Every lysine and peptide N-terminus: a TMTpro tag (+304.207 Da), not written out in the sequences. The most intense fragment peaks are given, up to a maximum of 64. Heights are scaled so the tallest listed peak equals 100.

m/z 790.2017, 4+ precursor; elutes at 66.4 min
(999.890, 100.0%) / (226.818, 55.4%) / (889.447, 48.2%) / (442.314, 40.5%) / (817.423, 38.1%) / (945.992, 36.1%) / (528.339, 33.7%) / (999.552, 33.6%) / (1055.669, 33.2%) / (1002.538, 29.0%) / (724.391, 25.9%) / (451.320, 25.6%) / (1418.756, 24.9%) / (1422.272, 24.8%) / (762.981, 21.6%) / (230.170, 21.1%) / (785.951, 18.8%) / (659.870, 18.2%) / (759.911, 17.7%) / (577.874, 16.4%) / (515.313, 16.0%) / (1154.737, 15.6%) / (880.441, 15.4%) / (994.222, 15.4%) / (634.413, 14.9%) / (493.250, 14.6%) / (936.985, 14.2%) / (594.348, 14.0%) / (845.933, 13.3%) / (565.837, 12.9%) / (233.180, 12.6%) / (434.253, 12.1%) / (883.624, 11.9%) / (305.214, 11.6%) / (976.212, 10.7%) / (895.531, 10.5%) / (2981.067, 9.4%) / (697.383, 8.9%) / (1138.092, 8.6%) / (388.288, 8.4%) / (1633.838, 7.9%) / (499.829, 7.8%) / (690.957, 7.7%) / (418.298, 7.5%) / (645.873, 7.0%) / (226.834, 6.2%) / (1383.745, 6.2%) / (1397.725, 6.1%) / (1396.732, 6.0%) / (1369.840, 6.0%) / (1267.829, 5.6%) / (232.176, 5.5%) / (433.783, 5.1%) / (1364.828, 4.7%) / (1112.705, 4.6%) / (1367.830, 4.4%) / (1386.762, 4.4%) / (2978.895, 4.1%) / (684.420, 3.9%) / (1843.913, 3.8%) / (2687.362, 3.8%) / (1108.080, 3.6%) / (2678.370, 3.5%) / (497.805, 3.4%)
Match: EKYTGMEADGSLLVGDKK
Posterior probability: 99%
Error: -2.2 ppm; Cleavages seen: 17 of 17; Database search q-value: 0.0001; Protein match: Biotin--synthetase (birA, Q6MJL2); Location: 228-245; Order not fixed by the main ion series: none
Labelled peaks:
mz,ion
305.21,cleaved tag
433.78,b2^2
434.25,b1
442.31,y2^2
451.32,y1
499.83,y3^2
515.31,b3^2
528.34,y4^2
565.84,b4^2
577.87,y5^2
594.35,b5^2
634.41,y6^2
659.87,b6^2
690.96,y7^2
724.39,b7^2
759.91,b8^2
762.98,y9^2
785.95,precursor-NH3^4
817.42,b9^2
845.93,b10^2
880.44,b11-H2O^2
883.62,y2
889.45,b11^2
936.99,b12-H2O^2
945.99,b12^2
1002.54,b13^2
1055.67,y4
1138.09,b16^2
1154.74,y5
1267.83,y6
1633.84,b9

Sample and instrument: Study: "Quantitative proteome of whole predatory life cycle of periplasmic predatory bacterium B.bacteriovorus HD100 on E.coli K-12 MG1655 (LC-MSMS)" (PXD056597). The sample analysed here came from Bdellovibrio bacteriovorus HD100. Sample details: strain: HD100 and K-12 MG1655; material: cell pellet; genotype: wild type; medium: Ca/HEPES buffer. The protein sample was treated with trypsin for digestion. Which instrument? Orbitrap Fusion Lumos.